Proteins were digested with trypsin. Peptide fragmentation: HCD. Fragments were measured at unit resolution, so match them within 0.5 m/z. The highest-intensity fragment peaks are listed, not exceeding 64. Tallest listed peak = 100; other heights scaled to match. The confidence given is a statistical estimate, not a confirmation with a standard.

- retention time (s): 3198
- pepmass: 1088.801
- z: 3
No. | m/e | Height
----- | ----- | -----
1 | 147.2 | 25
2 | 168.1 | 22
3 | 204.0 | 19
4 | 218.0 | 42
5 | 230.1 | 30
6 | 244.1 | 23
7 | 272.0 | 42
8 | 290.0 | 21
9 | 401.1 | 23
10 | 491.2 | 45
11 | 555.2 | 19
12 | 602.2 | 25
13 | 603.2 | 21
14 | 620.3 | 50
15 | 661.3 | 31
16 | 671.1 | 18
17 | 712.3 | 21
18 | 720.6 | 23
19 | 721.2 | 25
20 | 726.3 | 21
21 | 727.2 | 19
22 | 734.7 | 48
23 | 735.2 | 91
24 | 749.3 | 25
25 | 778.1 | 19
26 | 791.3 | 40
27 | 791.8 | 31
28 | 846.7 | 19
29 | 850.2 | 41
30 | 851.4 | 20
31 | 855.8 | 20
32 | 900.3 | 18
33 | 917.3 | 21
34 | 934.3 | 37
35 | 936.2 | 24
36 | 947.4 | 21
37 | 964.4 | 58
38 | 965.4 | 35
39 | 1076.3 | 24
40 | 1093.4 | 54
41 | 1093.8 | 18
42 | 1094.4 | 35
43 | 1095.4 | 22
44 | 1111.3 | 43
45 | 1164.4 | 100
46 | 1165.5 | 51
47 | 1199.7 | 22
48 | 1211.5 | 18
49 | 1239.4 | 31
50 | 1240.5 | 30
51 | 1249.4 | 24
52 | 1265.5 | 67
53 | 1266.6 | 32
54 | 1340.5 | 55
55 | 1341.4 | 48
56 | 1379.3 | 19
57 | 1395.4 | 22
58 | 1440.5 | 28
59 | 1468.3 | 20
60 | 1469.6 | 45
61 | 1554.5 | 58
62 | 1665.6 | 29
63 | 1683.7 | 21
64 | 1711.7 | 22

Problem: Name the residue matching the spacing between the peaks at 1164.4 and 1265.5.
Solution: A residue mass of 101.0, that of threonine (T), matches the observed gap of 101.1.

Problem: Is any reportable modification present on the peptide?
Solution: Yes; carbamidomethylation on C3, carbamidomethylation on C16 and carbamidomethylation on C25.

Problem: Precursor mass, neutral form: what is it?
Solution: The m/z less the proton mass (1.00728), all multiplied by 3, is 3263.381 Da.

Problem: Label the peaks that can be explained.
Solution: 147.2 is y1 +K, 218.0 is y2 +A, 491.2 is y4 +C[Carbamidomethyl]I, 620.3 is y5 +E, 749.3 is y6 +E, 850.2 is y7 +T, 964.4 is y8 +N, 1093.4 is y9 +E, 1164.4 is y10 +A, 1265.5 is y11 +T, 1554.5 is y13 +C[Carbamidomethyl]E, 1683.7 is y14 +E, 230.1 is b2 +TK, 661.3 is b5 +C[Carbamidomethyl]DR, 1340.5 is b11, 671.1 is b11^2, 735.2 is b13^2 +GA, 791.3 is b14^2 +I, 855.8 is b15^2 +E, 936.2 is b16^2 +C[Carbamidomethyl], 602.2 is y5-H2O, 947.4 is y8-NH3, 1076.3 is y9-NH3, 1665.6 is y14-H2O, 917.3 is b7-NH3, 1249.4 is b22-H2O^2, 1440.5 is a13, 934.3 is b7 or y16^2, 851.4 is y7+i, 965.4 is y8+i, 1165.5 is y10+i, 1266.6 is y11+i, 1341.4 is b11+i

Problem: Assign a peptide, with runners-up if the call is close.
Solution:
* TKC[Carbamidomethyl]DRWSGFSDGAIEC[Carbamidomethyl]ETAENTEEC[Carbamidomethyl]IAK 99%

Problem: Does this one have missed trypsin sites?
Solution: Number missed: 2, directly after K2 and R5.

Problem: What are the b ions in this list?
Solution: b2, b5, b11, b13, b14, b15 and b16.

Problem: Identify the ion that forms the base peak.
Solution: The ion y10 accounts for m/z 1164.4: the last 10 residues (AENTEECIAK), charge 1+.